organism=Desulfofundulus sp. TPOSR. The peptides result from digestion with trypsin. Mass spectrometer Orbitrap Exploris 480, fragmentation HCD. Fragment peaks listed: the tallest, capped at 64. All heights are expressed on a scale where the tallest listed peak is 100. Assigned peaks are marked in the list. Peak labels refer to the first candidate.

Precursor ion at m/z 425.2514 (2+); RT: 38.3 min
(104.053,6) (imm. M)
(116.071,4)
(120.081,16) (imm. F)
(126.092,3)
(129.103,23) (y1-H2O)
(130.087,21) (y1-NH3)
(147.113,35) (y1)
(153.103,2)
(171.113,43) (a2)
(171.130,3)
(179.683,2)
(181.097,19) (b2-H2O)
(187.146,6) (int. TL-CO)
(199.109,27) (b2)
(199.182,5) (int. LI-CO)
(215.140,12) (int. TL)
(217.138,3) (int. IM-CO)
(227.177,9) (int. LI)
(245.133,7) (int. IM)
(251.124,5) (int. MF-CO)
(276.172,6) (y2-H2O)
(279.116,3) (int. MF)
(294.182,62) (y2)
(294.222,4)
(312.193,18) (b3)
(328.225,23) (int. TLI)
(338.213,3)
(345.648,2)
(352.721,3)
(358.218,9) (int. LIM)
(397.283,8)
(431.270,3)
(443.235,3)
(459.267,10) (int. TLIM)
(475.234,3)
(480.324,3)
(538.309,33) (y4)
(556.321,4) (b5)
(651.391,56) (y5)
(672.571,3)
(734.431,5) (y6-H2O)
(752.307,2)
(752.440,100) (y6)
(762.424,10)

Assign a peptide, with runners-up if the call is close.
PTLIMFK
Confidence: very strong, 98%

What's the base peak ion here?
mz=752.440; ion=y6; description=the last 6 residues (TLIMFK), charge 1+

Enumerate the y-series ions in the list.
y1, y2, y4, y5 and y6.